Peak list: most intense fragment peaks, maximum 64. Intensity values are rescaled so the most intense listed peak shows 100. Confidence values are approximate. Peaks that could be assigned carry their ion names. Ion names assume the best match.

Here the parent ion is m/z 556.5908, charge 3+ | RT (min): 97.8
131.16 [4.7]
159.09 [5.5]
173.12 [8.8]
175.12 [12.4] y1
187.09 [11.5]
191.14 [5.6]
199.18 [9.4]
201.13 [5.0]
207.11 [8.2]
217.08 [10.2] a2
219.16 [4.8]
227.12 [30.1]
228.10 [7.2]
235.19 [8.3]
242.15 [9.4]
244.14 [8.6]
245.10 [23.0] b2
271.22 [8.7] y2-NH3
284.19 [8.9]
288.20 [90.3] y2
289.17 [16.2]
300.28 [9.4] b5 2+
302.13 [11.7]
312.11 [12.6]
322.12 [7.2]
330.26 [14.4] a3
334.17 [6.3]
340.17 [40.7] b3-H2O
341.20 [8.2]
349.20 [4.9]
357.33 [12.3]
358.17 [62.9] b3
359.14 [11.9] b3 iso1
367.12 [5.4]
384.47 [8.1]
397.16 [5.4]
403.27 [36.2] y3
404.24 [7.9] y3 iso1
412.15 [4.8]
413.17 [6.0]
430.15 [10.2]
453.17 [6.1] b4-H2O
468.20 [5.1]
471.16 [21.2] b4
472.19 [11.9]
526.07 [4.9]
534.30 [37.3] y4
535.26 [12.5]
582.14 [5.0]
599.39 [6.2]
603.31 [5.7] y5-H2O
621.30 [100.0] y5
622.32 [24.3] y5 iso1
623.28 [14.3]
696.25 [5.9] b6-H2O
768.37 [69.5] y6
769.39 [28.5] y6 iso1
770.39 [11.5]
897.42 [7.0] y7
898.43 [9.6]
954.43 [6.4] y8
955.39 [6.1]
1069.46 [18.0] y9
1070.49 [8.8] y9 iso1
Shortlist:
1. (+42.01)-DSLLQDGEFSMDLR 85%
Elemental formula: C70H110N18O27S | Calculated monoisotopic mass: 1666.7509 Da | Error: -0.2 ppm | Matched intensity: 66% | Cleavages seen: 12 of 13 | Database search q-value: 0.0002 | Taxon: Homo sapiens | Residues whose order the peaks leave open: D1-S2

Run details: Species in the dataset: Homo sapiens and Mus musculus. Sample details: extract: in-gel tryptic digest. Protease: trypsin. MS/MS on Orbitrap Fusion Lumos, fragmentation by HCD. MS2 resolution: low (0.5 m/z tolerance).